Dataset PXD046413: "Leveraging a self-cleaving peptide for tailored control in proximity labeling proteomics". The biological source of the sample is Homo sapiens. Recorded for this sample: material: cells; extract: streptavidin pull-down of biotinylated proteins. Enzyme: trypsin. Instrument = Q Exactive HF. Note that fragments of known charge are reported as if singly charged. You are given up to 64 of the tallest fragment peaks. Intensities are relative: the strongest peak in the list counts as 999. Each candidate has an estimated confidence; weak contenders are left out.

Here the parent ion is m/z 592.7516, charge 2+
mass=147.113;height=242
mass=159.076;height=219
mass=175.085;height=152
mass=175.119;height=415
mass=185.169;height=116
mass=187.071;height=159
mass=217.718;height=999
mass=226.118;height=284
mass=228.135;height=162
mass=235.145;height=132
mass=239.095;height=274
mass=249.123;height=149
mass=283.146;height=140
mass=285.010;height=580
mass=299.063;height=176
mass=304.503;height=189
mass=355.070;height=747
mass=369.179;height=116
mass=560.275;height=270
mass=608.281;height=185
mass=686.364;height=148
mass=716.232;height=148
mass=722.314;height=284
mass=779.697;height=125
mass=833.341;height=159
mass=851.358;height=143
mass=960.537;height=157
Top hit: DAFENGEW[Trp->Kynurenin]GR, high
Mods: oxidation to kynurenine on W8
Chemical formula: C50H69N15O19
Error: -0.6 ppm
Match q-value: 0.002
Source protein: Mitochondrial 10-formyltetrahydrofolate dehydrogenase (ALDH1L2, Q3SY69)
Location: 491-500
Order not fixed by the main ion series: D1-A2, G6-G9
Annotated peaks: 175.119 = y1, 722.314 = y6, 159.076 = a2, 608.281 = y5, 833.341 = y7-H2O, 187.071 = b2, 851.358 = y7